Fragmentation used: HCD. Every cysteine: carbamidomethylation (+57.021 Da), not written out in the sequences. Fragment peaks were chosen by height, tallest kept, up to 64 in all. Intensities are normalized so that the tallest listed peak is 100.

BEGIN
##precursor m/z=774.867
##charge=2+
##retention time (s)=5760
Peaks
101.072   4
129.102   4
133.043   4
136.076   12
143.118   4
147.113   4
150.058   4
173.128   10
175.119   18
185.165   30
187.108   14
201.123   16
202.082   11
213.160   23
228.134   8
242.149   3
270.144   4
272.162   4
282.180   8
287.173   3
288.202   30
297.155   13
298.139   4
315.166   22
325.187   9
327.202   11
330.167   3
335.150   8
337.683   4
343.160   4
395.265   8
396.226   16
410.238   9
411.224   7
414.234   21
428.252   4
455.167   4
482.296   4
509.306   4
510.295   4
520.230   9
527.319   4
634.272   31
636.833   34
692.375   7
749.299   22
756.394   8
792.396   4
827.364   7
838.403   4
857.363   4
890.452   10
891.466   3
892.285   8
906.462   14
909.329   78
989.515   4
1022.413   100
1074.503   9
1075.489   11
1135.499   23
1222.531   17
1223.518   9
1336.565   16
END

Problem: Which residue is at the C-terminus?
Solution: Arginine (R).

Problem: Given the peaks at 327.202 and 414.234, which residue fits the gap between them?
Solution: The gap amounts to 87.032; the matching residue is serine (S) at residue mass 87.032.

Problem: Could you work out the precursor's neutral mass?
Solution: The calculation (m/z − 1.00728) × 2 returns 1547.719 Da.

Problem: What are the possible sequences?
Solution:
  VLNSLLCDNGQCR - 99%

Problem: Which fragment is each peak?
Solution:
y1+ +R	175.119
y2+ +C	335.150
y4+ +GQ	520.230
y5+ +N	634.272
y6+ +D	749.299
y7+ +C	909.329
y7++	455.167
y8+ +L	1022.413
y9+ +L	1135.499
y10+ +S	1222.531
y11+ +N	1336.565
b2+ +VL	213.160
b3+ +N	327.202
b4+ +S	414.234
b5+ +L	527.319
b4-H2O+	396.226
b5-H2O+	509.306
b5-NH3+	510.295
a2+	185.165
internal-SL-CO	173.128
internal-SL	201.123
internal-NS	202.082
internal-LN	228.134
internal-LNS-H2O	297.155
internal-LNS	315.166
internal-LNSL	428.252
immonium Q	101.072
immonium C(cam)	133.043

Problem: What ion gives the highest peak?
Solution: The peak at m/z 1022.413 comes from y8+, that is, the last 8 residues (LCDNGQCR), charge 1+.